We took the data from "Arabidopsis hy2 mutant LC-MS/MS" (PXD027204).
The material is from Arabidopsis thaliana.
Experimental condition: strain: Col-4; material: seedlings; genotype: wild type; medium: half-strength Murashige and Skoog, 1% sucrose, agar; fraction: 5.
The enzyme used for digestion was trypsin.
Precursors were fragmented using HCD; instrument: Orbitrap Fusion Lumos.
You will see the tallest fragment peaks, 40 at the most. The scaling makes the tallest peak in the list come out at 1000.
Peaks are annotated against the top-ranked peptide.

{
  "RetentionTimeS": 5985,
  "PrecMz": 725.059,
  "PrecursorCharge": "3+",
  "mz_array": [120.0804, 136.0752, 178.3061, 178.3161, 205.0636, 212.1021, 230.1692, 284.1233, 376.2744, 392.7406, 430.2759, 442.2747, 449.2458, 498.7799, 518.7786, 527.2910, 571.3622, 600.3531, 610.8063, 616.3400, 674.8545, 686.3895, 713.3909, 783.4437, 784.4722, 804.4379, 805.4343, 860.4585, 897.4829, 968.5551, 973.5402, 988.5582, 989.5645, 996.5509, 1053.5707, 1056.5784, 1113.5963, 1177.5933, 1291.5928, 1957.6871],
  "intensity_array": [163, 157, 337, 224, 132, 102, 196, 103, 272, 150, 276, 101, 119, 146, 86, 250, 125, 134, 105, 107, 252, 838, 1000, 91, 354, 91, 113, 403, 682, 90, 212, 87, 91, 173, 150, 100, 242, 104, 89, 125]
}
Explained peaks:
| m/z | ion |
|---|---|
| 713.3909 | y7 |
| 686.3895 | b4 |
| 897.4829 | b6 |
| 860.4585 | y8 |
| 430.2759 | y4 |
| 527.2910 | y5-H2O |
| 1113.5963 | y11-CH4SO |
| 973.5402 | y9 |
| 230.1692 | tag ion |
| 996.5509 | b7 |
| 120.0804 | imm(F) |
| 1053.5707 | b8 |
| 205.0636 | int(GM[Oxidation]) |
| 571.3622 | b3 |
| 616.3400 | y6 |
| 1177.5933 | y11 |
| 284.1233 | int(PAD) |
| 212.1021 | int(PN) |
| 1056.5784 | y10-CH4SO |
| 783.4437 | b5 |
| 968.5551 | a7 |
Proposed sequence: [TMT6plex]-LLDDPNVGM[Oxidation]LFPADAIAR [75%] or [TMT6plex]-LLDDPNVGM[Oxidation]IFPADAIAR [25%]